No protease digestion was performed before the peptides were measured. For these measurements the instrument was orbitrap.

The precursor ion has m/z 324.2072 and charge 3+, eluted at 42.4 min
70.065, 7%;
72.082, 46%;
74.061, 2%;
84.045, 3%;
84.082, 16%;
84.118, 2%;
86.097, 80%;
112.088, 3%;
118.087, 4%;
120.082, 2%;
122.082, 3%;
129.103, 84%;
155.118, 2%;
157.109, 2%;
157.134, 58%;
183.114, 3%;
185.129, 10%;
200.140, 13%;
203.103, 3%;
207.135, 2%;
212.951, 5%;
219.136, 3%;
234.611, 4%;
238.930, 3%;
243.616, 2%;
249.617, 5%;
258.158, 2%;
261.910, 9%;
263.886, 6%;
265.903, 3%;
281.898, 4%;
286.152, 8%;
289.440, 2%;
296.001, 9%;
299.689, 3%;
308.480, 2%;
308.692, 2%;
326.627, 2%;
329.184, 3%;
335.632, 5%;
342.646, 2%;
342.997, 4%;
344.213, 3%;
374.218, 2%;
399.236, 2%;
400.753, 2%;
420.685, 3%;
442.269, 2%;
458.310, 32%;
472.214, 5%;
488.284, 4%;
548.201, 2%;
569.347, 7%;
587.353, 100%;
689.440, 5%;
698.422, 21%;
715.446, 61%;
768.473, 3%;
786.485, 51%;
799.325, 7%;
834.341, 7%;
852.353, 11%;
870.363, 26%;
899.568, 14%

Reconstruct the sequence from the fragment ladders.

The precursor's neutral mass is 969.600 Da, given m/z 324.2072 and charge 3+.

y-ion series, C-terminus onward, starting at 19.018 (water plus a proton):
y1 118.087: +99.069 = V
y(n) 458.310: +340.223 = an unread stretch
y(n) 587.353: +129.043 = E
y(n) 715.446: +128.093 = K
y(n) 786.485: +71.039 = A
y(n) 899.568: +113.083 = L/I
Taking the last y ion from MH+ leaves 71.04 = A

Reading, N- to C-terminus: ALAKE{340.223}V (unresolved stretches are given as masses). I and L are not distinguished.

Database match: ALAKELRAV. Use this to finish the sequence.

340.223 Da is LRA, whose residues add up to 340.222.
Whole peptide: calculated 969.597 Da, measured 969.600.

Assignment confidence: 99%
Assigned peaks:
118.087 → y1
458.310 → y4
587.353 → y5
715.446 → y6
786.485 → y7
899.568 → y8
185.129 → b2
569.347 → y5-H2O
698.422 → y6-NH3
768.473 → y7-H2O
157.134 → a2
200.140 → int(AK)
329.184 → int(AKE)
399.236 → int(ELR)
442.269 → int(LAKE)
72.082 → immonium V
84.045 → immonium E-H2O
84.082 → immonium K-NH3
86.097 → immonium L/I
112.088 → immonium R-NH3